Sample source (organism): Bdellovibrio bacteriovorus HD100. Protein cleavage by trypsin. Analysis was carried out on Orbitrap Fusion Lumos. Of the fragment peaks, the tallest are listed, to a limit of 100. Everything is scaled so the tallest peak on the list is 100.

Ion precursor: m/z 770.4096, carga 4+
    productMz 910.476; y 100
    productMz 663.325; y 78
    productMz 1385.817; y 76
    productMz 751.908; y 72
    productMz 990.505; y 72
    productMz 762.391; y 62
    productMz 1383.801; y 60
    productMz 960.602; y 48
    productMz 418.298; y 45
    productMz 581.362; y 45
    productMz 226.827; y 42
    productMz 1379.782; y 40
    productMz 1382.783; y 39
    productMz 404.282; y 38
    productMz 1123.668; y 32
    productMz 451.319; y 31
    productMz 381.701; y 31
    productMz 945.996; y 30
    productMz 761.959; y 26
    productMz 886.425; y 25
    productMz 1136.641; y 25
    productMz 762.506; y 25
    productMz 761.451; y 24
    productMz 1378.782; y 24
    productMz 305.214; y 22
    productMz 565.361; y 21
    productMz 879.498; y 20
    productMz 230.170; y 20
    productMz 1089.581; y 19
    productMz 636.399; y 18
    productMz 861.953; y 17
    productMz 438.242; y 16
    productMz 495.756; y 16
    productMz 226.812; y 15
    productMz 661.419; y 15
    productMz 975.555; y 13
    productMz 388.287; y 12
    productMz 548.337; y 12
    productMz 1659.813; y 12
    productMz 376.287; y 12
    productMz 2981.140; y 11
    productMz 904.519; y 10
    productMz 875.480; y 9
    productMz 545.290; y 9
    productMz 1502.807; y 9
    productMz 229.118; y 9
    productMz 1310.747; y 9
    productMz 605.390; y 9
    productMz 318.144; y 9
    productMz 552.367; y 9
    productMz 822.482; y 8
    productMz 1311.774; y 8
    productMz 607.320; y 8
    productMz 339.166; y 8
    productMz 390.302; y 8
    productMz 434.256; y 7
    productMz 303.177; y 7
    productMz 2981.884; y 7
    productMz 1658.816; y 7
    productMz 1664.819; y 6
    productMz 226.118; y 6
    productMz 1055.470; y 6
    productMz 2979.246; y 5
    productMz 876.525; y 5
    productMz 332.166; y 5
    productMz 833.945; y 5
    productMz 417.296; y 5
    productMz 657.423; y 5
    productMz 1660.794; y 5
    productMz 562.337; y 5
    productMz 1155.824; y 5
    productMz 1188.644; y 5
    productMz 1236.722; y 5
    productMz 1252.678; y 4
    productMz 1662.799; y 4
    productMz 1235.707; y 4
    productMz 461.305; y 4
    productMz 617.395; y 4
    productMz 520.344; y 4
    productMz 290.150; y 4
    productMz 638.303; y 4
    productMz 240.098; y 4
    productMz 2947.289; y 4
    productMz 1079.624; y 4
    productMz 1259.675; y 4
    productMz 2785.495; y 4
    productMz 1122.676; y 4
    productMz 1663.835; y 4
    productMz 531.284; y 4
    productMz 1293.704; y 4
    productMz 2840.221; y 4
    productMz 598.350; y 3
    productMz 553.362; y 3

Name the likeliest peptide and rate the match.
(tmtpro)-ENDVIDVVAPGYPSK(tmtpro)PEEVEGAR
Certainty: 99%

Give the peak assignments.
{"y3": 303.177, "y5": 531.284, "y8": 886.425, "y11": 1502.807, "y11^2": 751.908, "y13^2": 861.953, "y14^2": 910.476, "y14^3": 607.320, "y15^2": 945.996, "b1": 434.256, "b3": 663.325, "b4": 762.391, "b5": 875.480, "b6": 990.505, "b7": 1089.581, "b8": 1188.644, "b9": 1259.675, "int APG": 226.118, "int PGY": 318.144, "int PSK(tmtpro)": 617.395, "intact tag": 305.214}
Likely co-fragmented peptide: (tmtpro)-VGSLGWANK(tmtpro), charge 2, m/z 770.46; its peaks: y1 451.319, b2 461.305, b3 548.337, y2 565.361, y3 636.399, b4 661.419, y4 822.482, y5 879.498, b6 904.519, b7 975.555, y8 1136.641